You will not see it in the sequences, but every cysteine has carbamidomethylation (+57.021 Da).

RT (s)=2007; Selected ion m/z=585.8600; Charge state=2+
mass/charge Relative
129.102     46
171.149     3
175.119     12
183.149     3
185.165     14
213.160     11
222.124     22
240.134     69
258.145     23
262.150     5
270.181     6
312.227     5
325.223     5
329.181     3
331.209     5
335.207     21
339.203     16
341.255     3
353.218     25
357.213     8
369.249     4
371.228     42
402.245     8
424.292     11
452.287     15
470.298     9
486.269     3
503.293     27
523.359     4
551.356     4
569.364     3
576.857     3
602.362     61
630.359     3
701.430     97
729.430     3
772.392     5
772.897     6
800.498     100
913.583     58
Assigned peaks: {"175.119": "y1 +R", "331.209": "y3 +GV", "402.245": "y4 +A", "503.293": "y5 +T", "602.362": "y6 +V", "701.430": "y7 +V", "800.498": "y8 +V", "913.583": "y9 +I", "258.145": "b2 +[Acetyl]-SK", "371.228": "b3 +I", "470.298": "b4 +V", "569.364": "b5 +V", "486.269": "y5-NH3", "240.134": "b2-H2O", "353.218": "b3-H2O", "452.287": "b4-H2O", "551.356": "b5-H2O", "576.857": "prec-H2O^2", "185.165": "internal IV-CO", "213.160": "internal IV", "312.227": "internal IVV", "329.181": "internal VTAG", "341.255": "internal KIV"}
Putative IDs:
  [Acetyl]-SKIVVVTAGVR: 90%
Formula: C52H95N15O15
Theoretical neutral mass: 1169.7132 Da
Precursor error: -6.6 ppm
Intensity explained: 78%
Organism: Homo sapiens

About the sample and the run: The specimen is from Homo sapiens. Fragmented by HCD.